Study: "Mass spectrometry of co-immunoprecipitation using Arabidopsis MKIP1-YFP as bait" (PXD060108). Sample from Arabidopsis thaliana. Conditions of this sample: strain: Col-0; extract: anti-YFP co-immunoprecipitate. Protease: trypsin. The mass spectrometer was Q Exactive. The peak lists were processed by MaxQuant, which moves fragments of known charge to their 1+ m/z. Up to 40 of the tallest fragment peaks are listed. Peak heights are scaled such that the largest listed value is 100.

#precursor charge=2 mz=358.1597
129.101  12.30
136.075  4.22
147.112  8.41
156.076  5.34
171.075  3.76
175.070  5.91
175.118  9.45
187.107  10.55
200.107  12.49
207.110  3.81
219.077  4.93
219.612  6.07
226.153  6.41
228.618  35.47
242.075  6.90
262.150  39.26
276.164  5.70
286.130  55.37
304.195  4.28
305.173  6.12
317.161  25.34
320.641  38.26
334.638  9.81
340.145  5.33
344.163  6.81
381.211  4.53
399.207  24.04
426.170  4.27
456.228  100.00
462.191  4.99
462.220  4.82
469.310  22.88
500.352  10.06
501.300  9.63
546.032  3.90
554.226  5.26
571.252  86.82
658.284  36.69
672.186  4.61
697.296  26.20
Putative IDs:
* GSDGHSR | firm, 99%
PTMs: none; Intensity explained: 65%; Bonds covered: 6 of 6; Observed mass: 714.305 Da; Stretches of unproven order: none
What each peak is: 175.12 y1 +R, 262.15 y2 +S, 399.21 y3 +H, 456.23 y4 +G, 228.62 y4 2+, 571.25 y5 +D, 286.13 y5 2+, 658.28 y6 +S, 219.61 y4-H2O 2+, 554.23 y5-NH3, 320.64 y6-H2O 2+, 242.08 b3-H2O